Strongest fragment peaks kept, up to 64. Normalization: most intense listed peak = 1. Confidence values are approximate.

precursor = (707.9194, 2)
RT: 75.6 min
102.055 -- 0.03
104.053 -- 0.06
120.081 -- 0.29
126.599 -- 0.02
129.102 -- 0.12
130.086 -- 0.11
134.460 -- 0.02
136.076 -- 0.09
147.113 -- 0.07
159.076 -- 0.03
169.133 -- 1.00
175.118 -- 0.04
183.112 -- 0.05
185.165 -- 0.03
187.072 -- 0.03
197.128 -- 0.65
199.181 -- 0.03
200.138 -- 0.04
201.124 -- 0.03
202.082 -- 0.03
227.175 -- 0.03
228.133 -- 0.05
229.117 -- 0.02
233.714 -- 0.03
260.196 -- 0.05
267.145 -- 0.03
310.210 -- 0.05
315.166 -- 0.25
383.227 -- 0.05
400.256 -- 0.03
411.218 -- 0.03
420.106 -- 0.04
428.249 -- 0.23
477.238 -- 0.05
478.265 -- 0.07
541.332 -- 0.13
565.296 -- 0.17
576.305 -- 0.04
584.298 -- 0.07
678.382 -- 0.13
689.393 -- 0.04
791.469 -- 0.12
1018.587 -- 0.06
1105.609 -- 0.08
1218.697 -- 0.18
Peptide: PVLSNLIISSMLK, very strong, 99%
Mods: none
Formula: C64H115N15O18S
Calculated monoisotopic mass: 1413.8265 Da
Bond coverage: 9 of 12
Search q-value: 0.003
Protein match: ABC transporter substrate-binding protein PnrA-like domain-containing protein (HMPREF9195_01189, A0AA87NRV4)
Peptide ends: one end was not made by the enzyme
Interpreted peaks:
169.13 a(2)
197.13 b(2)
315.17 internal LSN
428.25 internal LSNL
1218.70 y(11)
565.30 y(5)
678.38 y(6)
129.10 y(1)-H2O
791.47 y(7)
130.09 y(1)-NH3
1105.61 y(10)
147.11 y(1)
478.27 y(4)
104.05 imm M
1018.59 y(9)
310.21 b(3)
260.20 y(2)
228.13 internal NL
200.14 internal NL-CO
199.18 internal LI-CO
227.18 internal LI
202.08 internal SN

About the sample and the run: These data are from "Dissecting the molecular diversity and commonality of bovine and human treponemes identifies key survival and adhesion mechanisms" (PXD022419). Sample conditions: material: cell pellet. The proteins had been digested by trypsin. Instrument used: Q Exactive.